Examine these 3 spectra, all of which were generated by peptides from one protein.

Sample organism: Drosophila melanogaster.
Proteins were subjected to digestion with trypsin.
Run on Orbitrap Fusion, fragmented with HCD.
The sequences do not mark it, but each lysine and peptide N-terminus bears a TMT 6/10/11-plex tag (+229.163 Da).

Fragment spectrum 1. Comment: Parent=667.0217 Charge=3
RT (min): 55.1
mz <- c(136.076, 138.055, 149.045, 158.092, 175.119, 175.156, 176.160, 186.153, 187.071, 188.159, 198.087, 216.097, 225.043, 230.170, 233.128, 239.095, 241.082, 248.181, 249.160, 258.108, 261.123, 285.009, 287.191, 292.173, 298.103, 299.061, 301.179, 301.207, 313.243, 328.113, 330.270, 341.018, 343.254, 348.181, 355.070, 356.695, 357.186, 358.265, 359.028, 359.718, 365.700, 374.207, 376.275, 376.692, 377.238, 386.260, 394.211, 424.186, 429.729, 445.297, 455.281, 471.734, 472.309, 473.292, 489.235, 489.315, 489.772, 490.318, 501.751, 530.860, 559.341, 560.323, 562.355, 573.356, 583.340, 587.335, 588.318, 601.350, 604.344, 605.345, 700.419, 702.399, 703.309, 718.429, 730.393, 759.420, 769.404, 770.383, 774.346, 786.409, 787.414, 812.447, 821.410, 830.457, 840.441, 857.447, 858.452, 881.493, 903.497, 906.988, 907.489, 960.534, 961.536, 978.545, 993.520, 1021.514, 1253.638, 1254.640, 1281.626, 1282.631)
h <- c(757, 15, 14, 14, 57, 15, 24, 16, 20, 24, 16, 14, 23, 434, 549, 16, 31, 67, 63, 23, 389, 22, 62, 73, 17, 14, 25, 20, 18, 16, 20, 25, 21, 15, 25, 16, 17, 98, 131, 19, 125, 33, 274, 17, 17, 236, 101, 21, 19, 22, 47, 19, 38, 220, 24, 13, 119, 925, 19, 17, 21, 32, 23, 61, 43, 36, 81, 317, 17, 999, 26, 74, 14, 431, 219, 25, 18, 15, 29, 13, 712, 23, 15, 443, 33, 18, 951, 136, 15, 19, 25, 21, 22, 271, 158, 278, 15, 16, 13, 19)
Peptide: GVSQEGAYPYIDNK
Reliability: 99%
Next best: none in contention
Identified fragments: y(1) (376.275) | y(2) (490.318) | y(3) (605.345) | y(4) (718.429) | y(4)++ (359.718) | y(5) (881.493) | y(6) (978.545) | y(6)++ (489.772) | b(1) (287.191) | b(2) (386.260) | b(3) (473.292) | b(4) (601.350) | b(5) (730.393) | b(6) (787.414) | b(7) (858.452) | b(8) (1021.514) | b(10) (1281.626) | y(2)-H2O (472.309) | y(3)-H2O (587.335) | y(3)-NH3 (588.318) | y(4)-H2O (700.419) | y(6)-H2O (960.534) | b(3)-H2O (455.281) | b(4)-H2O (583.340) | b(6)-H2O (769.404) | b(6)-NH3 (770.383) | b(7)-H2O (840.441) | a(2) (358.265) | a(3) (445.297) | a(4) (573.356) | a(5) (702.399) | a(6) (759.420) | a(7) (830.457) | a(8) (993.520) | a(10) (1253.638) | internal EG (187.071) | internal SQ-H2O (198.087) | internal SQ (216.097) | internal YP-CO (233.128) | internal QE (258.108) | internal YP (261.123) | internal PYI (374.207) | internal YPY (424.186) | internal PYID (489.235) | imm Y (136.076) | tag ion (230.170) | y(6)-H2O 13C (961.536) | a(10) 13C (1254.640) | b(10) 13C (1282.631)

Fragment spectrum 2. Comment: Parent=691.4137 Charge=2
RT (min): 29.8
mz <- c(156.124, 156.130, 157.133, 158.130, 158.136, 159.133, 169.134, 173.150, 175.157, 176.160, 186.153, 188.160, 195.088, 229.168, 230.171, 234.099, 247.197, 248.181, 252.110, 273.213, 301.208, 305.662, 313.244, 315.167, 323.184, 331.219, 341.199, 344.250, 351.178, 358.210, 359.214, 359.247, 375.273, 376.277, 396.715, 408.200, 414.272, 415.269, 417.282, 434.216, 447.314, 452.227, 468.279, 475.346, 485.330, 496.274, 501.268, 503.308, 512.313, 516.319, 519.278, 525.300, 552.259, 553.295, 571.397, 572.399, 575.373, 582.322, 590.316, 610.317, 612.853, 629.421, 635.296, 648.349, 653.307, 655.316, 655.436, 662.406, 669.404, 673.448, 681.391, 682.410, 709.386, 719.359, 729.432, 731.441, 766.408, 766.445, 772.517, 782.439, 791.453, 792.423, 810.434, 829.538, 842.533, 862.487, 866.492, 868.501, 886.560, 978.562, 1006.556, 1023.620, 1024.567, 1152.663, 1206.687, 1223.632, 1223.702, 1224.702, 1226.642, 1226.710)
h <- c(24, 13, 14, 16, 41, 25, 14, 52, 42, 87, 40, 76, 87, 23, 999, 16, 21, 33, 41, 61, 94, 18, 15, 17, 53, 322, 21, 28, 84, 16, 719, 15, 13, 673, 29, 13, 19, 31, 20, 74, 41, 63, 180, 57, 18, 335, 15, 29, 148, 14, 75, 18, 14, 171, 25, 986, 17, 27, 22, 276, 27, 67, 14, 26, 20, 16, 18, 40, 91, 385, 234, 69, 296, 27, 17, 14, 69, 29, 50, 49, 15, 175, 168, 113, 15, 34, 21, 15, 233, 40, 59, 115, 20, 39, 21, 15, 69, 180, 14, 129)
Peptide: EHGGVTPVK
Reliability: 99%
Next best: none in contention
Identified fragments: y(1) (376.277) | y(2) (475.346) | y(3) (572.399) | y(4) (673.448) | y(5) (772.517) | y(6) (829.538) | y(6)++ (415.269) | y(7) (886.560) | y(8) (1023.620) | y(8)++ (512.313) | b(1) (359.214) | b(2) (496.274) | b(3) (553.295) | b(4) (610.317) | b(4)++ (305.662) | b(5) (709.386) | b(6) (810.434) | b(8) (1006.556) | y(1)-NH3 (359.247) | y(4)-H2O (655.436) | y(8)-H2O++ (503.308) | b(6)-H2O (792.423) | b(6)-H2O++ (396.715) | a(1) (331.219) | a(2) (468.279) | a(3) (525.300) | a(4) (582.322) | a(5) (681.391) | a(6) (782.439) | a(8) (978.562) | prec-H2O++ (682.410) | internal HG (195.088) | internal HGG (252.110) | internal GGVT (315.167) | internal HGGV (351.178) | tag ion (230.171)

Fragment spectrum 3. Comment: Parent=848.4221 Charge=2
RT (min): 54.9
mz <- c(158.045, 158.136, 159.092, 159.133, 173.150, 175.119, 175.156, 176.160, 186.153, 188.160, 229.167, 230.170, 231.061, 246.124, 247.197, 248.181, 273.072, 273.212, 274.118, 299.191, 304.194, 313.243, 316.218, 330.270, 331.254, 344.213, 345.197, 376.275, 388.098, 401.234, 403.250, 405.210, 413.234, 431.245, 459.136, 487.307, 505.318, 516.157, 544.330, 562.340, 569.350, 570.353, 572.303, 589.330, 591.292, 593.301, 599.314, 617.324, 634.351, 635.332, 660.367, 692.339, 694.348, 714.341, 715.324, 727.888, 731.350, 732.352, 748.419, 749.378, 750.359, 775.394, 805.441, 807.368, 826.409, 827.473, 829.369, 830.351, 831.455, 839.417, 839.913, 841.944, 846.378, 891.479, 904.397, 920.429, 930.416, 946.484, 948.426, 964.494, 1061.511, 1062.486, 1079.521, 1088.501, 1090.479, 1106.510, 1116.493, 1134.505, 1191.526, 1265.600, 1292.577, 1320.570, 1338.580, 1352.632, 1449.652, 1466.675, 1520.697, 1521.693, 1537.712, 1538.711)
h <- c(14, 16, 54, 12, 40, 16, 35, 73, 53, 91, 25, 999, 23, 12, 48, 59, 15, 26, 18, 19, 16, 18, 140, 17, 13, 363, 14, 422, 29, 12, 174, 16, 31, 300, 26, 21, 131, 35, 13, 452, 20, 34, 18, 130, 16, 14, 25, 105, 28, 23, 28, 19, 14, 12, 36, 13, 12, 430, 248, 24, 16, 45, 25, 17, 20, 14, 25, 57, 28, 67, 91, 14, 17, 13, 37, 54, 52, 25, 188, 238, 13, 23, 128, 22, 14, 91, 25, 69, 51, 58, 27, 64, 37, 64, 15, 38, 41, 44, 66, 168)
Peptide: NSWDDTWGEK
Reliability: 99%
Next best: none in contention
Identified fragments: y(1) (376.275) | y(2) (505.318) | y(3) (562.340) | y(4) (748.419) | y(6) (964.494) | y(7) (1079.521) | y(8) (1265.600) | y(9) (1352.632) | b(1) (344.213) | b(2) (431.245) | b(3) (617.324) | b(4) (732.352) | b(6) (948.426) | b(7) (1134.505) | b(8) (1191.526) | b(9) (1320.570) | y(2)-H2O (487.307) | y(3)-H2O (544.330) | y(5)-H2O (831.455) | y(6)-H2O (946.484) | y(7)-H2O (1061.511) | y(7)-NH3 (1062.486) | b(2)-H2O (413.234) | b(3)-H2O (599.314) | b(4)-H2O (714.341) | b(4)-NH3 (715.324) | b(5)-H2O (829.369) | b(5)-NH3 (830.351) | b(6)-H2O (930.416) | b(7)-H2O (1116.493) | a(1) (316.218) | a(2) (403.250) | a(3) (589.330) | a(6) (920.429) | a(7) (1106.510) | a(9) (1292.577) | prec-H2O++ (839.417) | prec-NH3++ (839.913) | internal DD (231.061) | internal SW-CO (246.124) | internal SW (274.118) | imm W (159.092) | tag ion (230.170)

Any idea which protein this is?
RH39096p (CtsK2, A1ZAU4).

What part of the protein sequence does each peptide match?
EHGGVTPVK (211-219), GVSQEGAYPYIDNK (287-300), NSWDDTWGEK (388-397).

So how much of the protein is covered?
Coverage = 33/420 residues = 8%.